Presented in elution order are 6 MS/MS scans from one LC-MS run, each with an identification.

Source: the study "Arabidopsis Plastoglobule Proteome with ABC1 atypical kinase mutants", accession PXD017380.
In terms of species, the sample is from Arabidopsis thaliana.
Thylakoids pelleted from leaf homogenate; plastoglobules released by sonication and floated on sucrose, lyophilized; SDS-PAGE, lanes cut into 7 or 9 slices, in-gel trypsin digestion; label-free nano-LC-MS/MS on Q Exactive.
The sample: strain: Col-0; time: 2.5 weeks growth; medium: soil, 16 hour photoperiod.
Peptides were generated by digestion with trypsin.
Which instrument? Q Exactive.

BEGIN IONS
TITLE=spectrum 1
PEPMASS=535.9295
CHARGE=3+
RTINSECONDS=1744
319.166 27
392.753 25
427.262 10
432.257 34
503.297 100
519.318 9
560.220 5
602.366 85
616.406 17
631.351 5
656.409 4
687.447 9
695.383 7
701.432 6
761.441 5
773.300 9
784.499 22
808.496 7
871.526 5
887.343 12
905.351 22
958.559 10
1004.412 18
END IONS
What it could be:
1. IDDSESGSNVVALGSR	0.90
Formula: C64H108N20O28; Bond coverage: 5 of 15; Precursor neutral mass: 1604.767 Da; Order not fixed by the main ion series: I1-E5, S6-N9, L13-R16
Fragment assignments: y4 = 432.257, y5 = 503.297, b5 = 560.220, y6 = 602.366, y7 = 701.432, b8-H2O = 773.300, b9-H2O = 887.343, b9 = 905.351, b10 = 1004.412

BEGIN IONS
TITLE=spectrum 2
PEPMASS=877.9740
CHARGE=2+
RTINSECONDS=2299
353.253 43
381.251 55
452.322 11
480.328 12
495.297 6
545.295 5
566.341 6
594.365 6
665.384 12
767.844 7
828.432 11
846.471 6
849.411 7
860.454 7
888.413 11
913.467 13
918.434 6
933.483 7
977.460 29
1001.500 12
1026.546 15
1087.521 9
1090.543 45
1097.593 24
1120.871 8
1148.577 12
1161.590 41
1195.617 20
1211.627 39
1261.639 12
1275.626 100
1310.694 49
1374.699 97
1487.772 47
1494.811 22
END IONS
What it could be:
1. VPAIVNALEM(+15.99)NELTPK	0.90
Formula: C77H131N19O25S; Bond coverage: 7 of 15; Precursor neutral mass: 1753.933 Da; Order not fixed by the main ion series: P2-A3, E9-K16
Fragment assignments: a4 = 353.253, b4 = 381.251, b6 = 594.365, y15²⁺ = 828.432, y8-CH4SO = 913.467, y8 = 977.460, y9-CH4SO = 1026.546, y9 = 1090.543, y10 = 1161.590, y11-CH4SO = 1211.627, y11 = 1275.626, y12-CH4SO = 1310.694, y12 = 1374.699, y13 = 1487.772, y14-CH4SO = 1494.811

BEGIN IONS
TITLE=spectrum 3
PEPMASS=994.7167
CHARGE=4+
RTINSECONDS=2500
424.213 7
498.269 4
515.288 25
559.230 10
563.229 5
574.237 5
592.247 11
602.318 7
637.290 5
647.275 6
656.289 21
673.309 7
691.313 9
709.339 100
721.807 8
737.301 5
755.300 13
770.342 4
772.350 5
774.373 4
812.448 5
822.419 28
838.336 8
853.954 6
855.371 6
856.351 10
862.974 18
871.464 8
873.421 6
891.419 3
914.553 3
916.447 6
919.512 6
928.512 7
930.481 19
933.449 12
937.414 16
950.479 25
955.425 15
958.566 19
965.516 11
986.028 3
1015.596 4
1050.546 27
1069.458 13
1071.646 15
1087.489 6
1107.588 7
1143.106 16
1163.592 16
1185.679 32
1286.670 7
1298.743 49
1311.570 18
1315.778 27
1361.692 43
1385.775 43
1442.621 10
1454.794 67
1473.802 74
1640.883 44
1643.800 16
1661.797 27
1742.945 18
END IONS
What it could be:
1. M(+15.99)GGTTQYTVNNQMVNATLM(+15.99)NIADNPTNVQLPGMYNK	0.85
Formula: C166H267N47O58S4; Bond coverage: 14 of 35; Precursor neutral mass: 3974.838 Da; Order not fixed by the main ion series: M1-Q6, N11-Q12, V14-I21, A22-N24, P25-T26, N27-V28, P31-M33, Y34-K36
Fragment assignments: y3 = 424.213, internal PGMYN = 563.229, b6-H2O = 574.237, b6 = 592.247, y6 = 709.339, b7-H2O = 737.301, b7 = 755.300, y7 = 822.419, b8-H2O = 838.336, b8 = 856.351, b9-CH4SO = 891.419, y8-NH3 = 933.449, b9-H2O = 937.414, y8 = 950.479, b9 = 955.425, b10 = 1069.458, y10 = 1163.592, b12 = 1311.570, y12 = 1361.692, b13 = 1442.621, y15-H2O = 1643.800, y15 = 1661.797

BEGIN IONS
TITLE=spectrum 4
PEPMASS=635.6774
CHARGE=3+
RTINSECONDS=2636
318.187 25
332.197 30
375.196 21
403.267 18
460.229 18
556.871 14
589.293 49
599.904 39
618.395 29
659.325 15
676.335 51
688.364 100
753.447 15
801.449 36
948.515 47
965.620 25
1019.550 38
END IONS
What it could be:
1. LVYEGNPLAFLVEQAGGK	0.90
Formula: C88H137N21O26; Bond coverage: 7 of 17; Precursor neutral mass: 1904.010 Da; Order not fixed by the main ion series: L1-N6, P7-L8, E13-Q14, A15-K18
Fragment assignments: y4 = 332.197, y6 = 589.293, b6 = 676.335, y7 = 688.364, y8 = 801.449, y9 = 948.515, y10 = 1019.550

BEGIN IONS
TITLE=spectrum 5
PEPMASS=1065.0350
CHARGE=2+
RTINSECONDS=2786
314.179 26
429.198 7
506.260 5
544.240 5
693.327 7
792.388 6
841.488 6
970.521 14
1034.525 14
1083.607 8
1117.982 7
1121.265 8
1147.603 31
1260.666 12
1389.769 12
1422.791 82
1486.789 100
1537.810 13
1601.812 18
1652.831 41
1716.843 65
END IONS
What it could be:
1. VDVVDDPELLELVEM(+15.99)ELR	0.90
Formula: C92H153N21O34S; Bond coverage: 7 of 17; Precursor neutral mass: 2128.055 Da; Order not fixed by the main ion series: V1-V4, P7-L9, E11-L12, E14-R18
Fragment assignments: internal DVVD = 429.198, y5 = 693.327, y6 = 792.388, y8-CH4SO = 970.521, y8 = 1034.525, y9-CH4SO = 1083.607, y9 = 1147.603, y12-CH4SO = 1422.791, y12 = 1486.789, y13-CH4SO = 1537.810, y13 = 1601.812, y14 = 1716.843

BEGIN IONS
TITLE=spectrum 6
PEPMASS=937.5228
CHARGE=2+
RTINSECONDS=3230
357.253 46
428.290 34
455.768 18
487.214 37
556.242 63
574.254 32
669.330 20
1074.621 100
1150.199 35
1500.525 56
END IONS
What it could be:
1. (-17.03)-QDLFSLLGVDYVIAPLK	0.90
Formula: C90H140N18O25; Bond coverage: 5 of 16; Precursor neutral mass: 1873.031 Da; Order not fixed by the main ion series: Q1-F4, G8-I13, P15-K17
Fragment assignments: y3 = 357.253, y4 = 428.290, b4 = 487.214, b5-H2O = 556.242, b5 = 574.254, b6-H2O = 669.330, y10 = 1074.621